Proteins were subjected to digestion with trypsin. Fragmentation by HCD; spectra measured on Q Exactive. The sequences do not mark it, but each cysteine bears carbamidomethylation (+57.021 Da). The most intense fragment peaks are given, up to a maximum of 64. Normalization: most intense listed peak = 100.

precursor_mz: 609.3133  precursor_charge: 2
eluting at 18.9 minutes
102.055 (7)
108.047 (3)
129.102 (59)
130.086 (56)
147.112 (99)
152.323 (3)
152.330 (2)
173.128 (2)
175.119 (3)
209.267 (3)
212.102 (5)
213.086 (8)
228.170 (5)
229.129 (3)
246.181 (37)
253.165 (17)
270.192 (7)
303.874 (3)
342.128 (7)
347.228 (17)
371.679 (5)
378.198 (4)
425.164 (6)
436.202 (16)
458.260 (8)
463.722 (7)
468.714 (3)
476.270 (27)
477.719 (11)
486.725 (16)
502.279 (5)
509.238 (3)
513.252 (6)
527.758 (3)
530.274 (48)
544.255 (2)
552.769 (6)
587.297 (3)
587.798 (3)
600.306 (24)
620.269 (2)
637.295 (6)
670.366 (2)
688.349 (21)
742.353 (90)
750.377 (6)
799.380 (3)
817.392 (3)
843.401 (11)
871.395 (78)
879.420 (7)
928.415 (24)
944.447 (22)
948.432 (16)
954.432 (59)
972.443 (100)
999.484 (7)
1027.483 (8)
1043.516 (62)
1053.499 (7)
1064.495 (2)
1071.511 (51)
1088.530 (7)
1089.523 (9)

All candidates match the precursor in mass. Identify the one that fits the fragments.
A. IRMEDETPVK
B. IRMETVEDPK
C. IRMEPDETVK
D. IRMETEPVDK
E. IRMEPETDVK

Answer: C

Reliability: confident
Labelled peaks: 102.06 is immonium E; 129.10 is y1-H2O; 130.09 is y1-NH3; 147.11 is y1; 213.09 is internal PD; 228.17 is y2-H2O; 246.18 is y2; 253.17 is b2-NH3; 270.19 is b2; 342.13 is internal EPD; 347.23 is y3; 371.68 is b6++; 436.20 is b7++; 458.26 is y4-H2O; 476.27 is y4; 477.72 is b8-H2O++; 486.73 is b8++; 502.28 is a4; 513.25 is b4-NH3; 530.27 is b4; 544.26 is y9-NH3++; 552.77 is y9++; 600.31 is prec-H2O++; 688.35 is y6; 742.35 is b6; 799.38 is y7-H2O; 817.39 is y7; 843.40 is a7; 871.40 is b7; 944.45 is a8; 948.43 is y8; 954.43 is b8-H2O; 972.44 is b8; 1043.52 is a9; 1053.50 is b9-H2O; 1071.51 is b9